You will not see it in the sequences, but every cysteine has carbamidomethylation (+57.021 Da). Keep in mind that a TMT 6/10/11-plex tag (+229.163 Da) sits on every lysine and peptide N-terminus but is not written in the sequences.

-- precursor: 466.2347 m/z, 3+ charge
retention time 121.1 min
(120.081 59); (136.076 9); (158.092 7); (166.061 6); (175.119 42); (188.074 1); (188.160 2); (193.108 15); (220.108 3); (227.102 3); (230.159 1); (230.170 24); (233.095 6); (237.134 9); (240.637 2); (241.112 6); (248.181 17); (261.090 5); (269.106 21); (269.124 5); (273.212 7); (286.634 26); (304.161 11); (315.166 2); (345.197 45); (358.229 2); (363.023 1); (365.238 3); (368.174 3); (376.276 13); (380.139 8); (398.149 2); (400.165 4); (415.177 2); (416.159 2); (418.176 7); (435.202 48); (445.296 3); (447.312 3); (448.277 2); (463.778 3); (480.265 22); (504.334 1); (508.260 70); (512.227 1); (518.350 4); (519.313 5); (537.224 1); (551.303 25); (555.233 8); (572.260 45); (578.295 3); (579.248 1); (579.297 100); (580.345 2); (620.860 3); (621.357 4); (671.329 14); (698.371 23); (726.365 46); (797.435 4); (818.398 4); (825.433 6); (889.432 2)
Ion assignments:
mz,ion
175.12,y_1
304.16,y_2
435.20,y_3
572.26,y_4
286.63,y_4 2+
671.33,y_5
818.40,y_6
889.43,y_7
345.20,b_1
508.26,b_2
579.30,b_3
726.37,b_4
825.43,b_5
158.09,y_1-NH3
418.18,y_3-NH3
555.23,y_4-NH3
480.27,a_2
551.30,a_3
698.37,a_4
797.44,a_5
233.10,int ME-CO
237.13,int VH
241.11,int HM-CO
261.09,int ME
269.11,int HM
368.17,int VHM
380.14,int HME-H2O
398.15,int HME
120.08,F immonium
136.08,Y immonium
230.17,intact tag
Peptide call: DYAFVHMER [very strong]
Modifications: only the fixed ones; Molecular formula: C60[13C]4H94N15[15N]O17S; Monoisotopic mass: 1395.6808 Da; Mass error: +1.0 ppm; Intensity explained: 85%; Order not fixed by the main ion series: none

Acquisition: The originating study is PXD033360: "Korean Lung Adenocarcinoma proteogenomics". The biological material was derived from Homo sapiens. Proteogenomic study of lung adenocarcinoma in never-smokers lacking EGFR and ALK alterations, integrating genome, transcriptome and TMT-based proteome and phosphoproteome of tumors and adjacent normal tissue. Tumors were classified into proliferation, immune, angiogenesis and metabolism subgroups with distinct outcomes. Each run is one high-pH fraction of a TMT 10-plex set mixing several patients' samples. Sample conditions: material: lung tissue; clinical group: never-smoker lung adenocarcinoma without EGFR or ALK alteration; extract: tryptic peptides, high-pH reversed-phase fraction, global proteome; fraction: 9. The proteins had been digested by trypsin. Fragmentation: HCD; instrument: Q Exactive.